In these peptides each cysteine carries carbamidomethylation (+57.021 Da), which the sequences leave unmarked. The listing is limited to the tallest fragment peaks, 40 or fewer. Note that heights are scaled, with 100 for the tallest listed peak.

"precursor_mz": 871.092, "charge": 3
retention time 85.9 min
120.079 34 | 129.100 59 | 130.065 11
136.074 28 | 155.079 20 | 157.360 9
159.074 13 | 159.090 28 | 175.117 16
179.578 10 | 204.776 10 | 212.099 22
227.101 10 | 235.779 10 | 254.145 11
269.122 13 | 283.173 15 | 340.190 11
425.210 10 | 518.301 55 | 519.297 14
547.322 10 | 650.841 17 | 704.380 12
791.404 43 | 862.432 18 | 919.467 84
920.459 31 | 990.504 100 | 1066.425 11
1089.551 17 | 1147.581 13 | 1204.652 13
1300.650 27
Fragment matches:
- 175.117: y1 +R
- 518.301: y4 +PVF
- 704.380: y5 +W
- 791.404: y6 +S
- 919.467: y8 +GA
- 990.504: y9 +A
- 650.841: y13^2
- 1066.425: b10-H2O
- 155.079: int GP
- 159.074: int SA
- 212.099: int GGP
- 269.122: int GGPG
- 120.079: F immonium
- 159.090: W immonium
Suggested sequence: DFKGSADEFSIGGPGGVAGASWPVFR, 0.60 / other, 0.40
Precursor neutral mass: 2610.254 Da

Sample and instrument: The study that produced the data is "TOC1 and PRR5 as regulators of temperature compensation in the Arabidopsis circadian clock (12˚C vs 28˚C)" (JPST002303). The sample derives from Arabidopsis thaliana. The protease used was trypsin. Instrument = Orbitrap Exploris 480; fragmentation = HCD.